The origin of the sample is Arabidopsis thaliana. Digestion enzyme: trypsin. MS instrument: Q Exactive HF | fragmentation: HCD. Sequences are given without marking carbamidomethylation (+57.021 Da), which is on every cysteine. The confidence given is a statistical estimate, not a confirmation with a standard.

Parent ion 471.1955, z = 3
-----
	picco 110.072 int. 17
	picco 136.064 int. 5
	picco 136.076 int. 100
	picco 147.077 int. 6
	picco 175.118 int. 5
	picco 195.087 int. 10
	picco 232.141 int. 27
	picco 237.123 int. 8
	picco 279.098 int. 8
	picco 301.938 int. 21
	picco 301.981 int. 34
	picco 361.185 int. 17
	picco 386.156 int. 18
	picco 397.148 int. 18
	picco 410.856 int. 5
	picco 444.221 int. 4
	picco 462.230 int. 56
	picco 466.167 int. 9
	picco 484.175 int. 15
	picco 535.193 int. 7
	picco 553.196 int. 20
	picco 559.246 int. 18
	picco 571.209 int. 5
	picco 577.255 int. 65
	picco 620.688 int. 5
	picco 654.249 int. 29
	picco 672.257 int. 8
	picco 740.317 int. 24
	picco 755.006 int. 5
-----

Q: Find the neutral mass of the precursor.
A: Applying (m/z − 1.00728) × 3 yields 1410.565 Da.

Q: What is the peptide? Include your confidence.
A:
#1 HGSDSSTYDTEGR: 99%

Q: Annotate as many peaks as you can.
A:
mz,ion
175.118,y1
232.141,y2
361.185,y3
462.230,y4
577.255,y5
740.317,y6
195.087,b2
397.148,b4
484.175,b5
571.209,b6
672.257,b7
444.221,y4-H2O
559.246,y5-H2O
466.167,b5-H2O
553.196,b6-H2O
654.249,b7-H2O
279.098,internal-YD
110.072,immonium H
136.076,immonium Y

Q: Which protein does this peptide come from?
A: Probable peroxygenase 3 (PXG3, O22788), residues 133 to 145.

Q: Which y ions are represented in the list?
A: y1, y2, y3, y4, y5 and y6.

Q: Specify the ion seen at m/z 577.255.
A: The ion y5 gives the peak at m/z 577.255; it corresponds to the last 5 residues (DTEGR), charge 1+.

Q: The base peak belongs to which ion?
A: m/z 136.076 = immonium Y; the immonium ion of tyrosine.